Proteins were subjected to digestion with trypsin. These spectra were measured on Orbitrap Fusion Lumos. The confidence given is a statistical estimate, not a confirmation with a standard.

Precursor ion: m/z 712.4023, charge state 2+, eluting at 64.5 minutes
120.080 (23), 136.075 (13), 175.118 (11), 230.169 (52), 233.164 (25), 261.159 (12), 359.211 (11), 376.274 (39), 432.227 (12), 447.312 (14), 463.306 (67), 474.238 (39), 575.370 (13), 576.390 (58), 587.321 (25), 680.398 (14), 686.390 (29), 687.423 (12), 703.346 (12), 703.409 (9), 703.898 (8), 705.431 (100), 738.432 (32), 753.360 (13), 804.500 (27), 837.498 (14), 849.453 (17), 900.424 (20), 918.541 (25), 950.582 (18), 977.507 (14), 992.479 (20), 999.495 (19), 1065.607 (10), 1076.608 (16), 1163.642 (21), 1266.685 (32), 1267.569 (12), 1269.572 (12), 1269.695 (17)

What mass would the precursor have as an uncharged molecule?
Neutral mass: 1422.790 Da; formula: (m/z − 1.00728) × 2.

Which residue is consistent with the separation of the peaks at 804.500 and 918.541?
Gap 114.041: asparagine (N), residue mass 114.043.

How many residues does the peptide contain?
11 amino acid residues.

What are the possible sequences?
IFSGTNVEISK[TMT6plex], probability 0.99

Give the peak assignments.
376.27: y1, 463.31: y2, 576.39: y3, 705.43: y4, 804.50: y5, 918.54: y6, 1076.61: y8, 1163.64: y9, 261.16: b2, 687.42: y4-H2O, 233.16: a2, 120.08: imm(F), 230.17: cleaved tag

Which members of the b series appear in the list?
b2.